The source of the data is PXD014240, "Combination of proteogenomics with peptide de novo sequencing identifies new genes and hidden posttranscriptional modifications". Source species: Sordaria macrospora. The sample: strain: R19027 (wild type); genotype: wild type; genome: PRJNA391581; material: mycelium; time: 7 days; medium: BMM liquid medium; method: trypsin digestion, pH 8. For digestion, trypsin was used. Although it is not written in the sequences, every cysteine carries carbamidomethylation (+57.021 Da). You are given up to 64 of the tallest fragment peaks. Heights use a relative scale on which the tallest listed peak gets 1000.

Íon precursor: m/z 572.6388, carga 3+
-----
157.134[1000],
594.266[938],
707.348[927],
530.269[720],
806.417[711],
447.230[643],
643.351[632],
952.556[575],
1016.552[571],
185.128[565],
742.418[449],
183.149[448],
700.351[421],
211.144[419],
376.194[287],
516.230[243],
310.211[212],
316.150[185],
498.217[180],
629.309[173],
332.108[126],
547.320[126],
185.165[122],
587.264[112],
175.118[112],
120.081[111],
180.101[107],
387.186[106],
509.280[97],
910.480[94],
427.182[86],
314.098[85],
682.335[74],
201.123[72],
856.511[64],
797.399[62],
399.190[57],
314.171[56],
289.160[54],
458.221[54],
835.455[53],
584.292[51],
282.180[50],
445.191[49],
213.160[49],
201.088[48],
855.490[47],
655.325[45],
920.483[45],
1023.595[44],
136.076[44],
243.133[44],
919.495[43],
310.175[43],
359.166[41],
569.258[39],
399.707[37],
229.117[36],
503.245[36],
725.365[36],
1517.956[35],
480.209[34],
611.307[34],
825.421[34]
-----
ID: ALESDLAPIVIM[+15.9949]ASNR (prob. 99%)
Mods: oxidation on M12
Molecular formula: C73H126N20O25S
Backbone bonds with an ion: 13 of 15
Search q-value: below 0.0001
Taxon: Sordaria macrospora
Neutral mass: 1714.895 Da
Stretches of unproven order: A1-L2, S4-D5
Fragment annotation:
157.134: a2
175.118: y1
183.149: internal PI-CO
185.128: b2
185.165: internal IV-CO
201.123: internal DL-CO
211.144: internal PI
213.160: internal IV
229.117: internal DL
243.133: internal LE
282.180: internal LAP
289.160: y2
310.211: internal PIV
314.098: internal ESD-H2O
314.171: b3
316.150: internal SDL
332.108: internal ESD
359.166: y3-NH3
376.194: y3
387.186: internal SDLA
445.191: internal LESD
447.230: y4
498.217: b5-H2O
516.230: b5
530.269: y5-CH4SO
594.266: y5
611.307: b6-H2O
629.309: b6
643.351: y6-CH4SO
682.335: b7-H2O
700.351: b7
707.348: y6
742.418: y7-CH4SO
797.399: b8
806.417: y7
910.480: b9
919.495: y8
952.556: y9-CH4SO
1016.552: y9
1023.595: y10-CH4SO